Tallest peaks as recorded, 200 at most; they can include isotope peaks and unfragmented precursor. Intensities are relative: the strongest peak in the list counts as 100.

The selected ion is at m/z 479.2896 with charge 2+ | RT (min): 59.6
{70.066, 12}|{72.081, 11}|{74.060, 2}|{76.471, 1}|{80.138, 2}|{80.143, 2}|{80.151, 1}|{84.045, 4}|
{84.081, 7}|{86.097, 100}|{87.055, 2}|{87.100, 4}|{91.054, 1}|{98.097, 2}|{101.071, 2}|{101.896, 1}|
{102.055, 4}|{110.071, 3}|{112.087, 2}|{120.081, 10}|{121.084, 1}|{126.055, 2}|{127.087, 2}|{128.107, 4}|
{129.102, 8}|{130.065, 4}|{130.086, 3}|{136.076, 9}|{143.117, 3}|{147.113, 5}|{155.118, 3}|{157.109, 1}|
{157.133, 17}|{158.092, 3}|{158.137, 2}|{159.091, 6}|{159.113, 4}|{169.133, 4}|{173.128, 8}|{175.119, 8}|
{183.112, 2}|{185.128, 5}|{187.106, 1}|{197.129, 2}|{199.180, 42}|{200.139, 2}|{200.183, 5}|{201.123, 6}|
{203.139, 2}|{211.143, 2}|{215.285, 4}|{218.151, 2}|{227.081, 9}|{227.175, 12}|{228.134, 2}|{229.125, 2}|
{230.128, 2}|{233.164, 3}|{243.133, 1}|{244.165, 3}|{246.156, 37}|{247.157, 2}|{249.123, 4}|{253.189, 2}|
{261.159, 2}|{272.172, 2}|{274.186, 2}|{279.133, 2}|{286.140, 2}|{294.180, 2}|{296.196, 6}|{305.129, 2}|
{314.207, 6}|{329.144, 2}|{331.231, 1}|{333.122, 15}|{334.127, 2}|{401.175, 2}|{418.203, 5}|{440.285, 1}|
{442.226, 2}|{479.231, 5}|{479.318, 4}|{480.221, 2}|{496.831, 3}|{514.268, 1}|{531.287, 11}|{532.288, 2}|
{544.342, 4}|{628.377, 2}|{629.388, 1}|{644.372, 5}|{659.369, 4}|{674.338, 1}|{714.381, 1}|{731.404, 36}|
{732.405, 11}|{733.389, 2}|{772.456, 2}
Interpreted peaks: 175.119: y1 +R, 246.156: y2 +A, 418.203: y4 +GD, 531.287: y5 +L, 644.372: y6 +I, 731.404: y7 +S, 227.175: b2 +LI, 314.207: b3 +S, 157.109: y1-H2O, 158.092: y1-NH3, 401.175: y4-NH3, 714.381: y7-NH3, 296.196: b3-H2O, 199.180: a2, 173.128: int. IS-CO, 183.112: int. IS-H2O, 201.123: int. IS, 286.140: int. LGD, 86.097: imm L/I, 112.087: imm R-NH3, 87.100: imm L/I M+1, 200.183: a2 M+1, 247.157: y2 M+1, 532.288: y5 M+1, 732.405: y7 M+1
Candidate: LISILGDAR (very high, 99%)
Formula: C42H76N12O13
Calculated mass: 956.5655 Da
Bond coverage: 6 of 8
Protein's organism: Homo sapiens
Neutral mass: 956.565 Da
Stretches of unproven order: G6-D7

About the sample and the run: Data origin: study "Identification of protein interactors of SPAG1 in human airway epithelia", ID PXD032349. This sample is of Homo sapiens origin. Digestion was done with trypsin. The mass spectrometer used was Q Exactive HF, with HCD as the fragmentation method.